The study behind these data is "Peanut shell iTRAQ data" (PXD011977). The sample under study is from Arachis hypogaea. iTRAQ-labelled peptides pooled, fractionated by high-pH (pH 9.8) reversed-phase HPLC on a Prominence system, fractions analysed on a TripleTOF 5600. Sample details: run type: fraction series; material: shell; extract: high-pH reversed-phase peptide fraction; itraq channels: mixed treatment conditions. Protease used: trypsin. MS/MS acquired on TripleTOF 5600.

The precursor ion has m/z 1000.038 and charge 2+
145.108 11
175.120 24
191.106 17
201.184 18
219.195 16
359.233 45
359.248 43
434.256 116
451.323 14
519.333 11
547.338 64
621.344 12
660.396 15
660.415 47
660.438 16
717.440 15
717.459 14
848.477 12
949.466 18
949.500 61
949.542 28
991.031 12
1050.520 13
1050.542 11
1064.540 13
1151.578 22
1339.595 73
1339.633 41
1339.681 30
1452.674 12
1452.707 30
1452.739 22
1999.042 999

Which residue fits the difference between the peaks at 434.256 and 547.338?
The distance between the peaks is 113.082, which fits the residue mass of leucine or isoleucine (L/I), 113.084.

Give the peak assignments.
1999.04: parent | 434.26: b1 | 547.34: b2 | 949.50: y8 | 660.42: b3 | 359.23: y3 | 1339.63: y12 | 1452.71: y13 | 175.12: y1 | 1151.58: y10 | 717.44: b4 | 1064.54: y9 | 848.48: b5 | 991.03: parent-H2O++ | 621.34: y5 | 1050.54: b7

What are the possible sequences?
[iTRAQ8plex]-ELLGMSDSQLFDIAR
Probability: 99%